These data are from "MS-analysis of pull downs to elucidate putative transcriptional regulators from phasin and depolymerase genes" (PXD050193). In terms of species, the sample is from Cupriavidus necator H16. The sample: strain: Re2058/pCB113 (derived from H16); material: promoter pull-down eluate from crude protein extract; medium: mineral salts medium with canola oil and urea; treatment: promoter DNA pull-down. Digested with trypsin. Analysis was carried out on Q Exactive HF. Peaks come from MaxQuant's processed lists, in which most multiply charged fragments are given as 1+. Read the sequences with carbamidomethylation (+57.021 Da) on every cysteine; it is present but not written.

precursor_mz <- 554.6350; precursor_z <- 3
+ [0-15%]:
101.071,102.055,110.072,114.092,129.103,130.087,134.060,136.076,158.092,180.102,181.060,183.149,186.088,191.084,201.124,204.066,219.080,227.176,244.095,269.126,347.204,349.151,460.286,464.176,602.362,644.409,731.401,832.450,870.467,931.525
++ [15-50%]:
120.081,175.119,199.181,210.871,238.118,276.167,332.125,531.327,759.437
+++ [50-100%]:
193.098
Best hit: LLM[+15.9949]ANATVTEADLKR, 99%
Modifications: oxidation on M3
Backbone bonds with an ion: 7 of 14
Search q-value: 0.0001
From protein: Conserved hypothetical membrane protein (H16_B2071, Q0JZH1)
Residues: 1264-1278
Organism: Cupriavidus necator
Residues the ladder does not order: M3-T7, D12-K14
Fragment ions: 102.06 (imm. E), 158.09 (y1-17), 175.12 (y1), 199.18 (a2), 227.18 (b2), 531.33 (y4), 602.36 (y5), 731.40 (y6), 832.45 (y7), 931.53 (y8)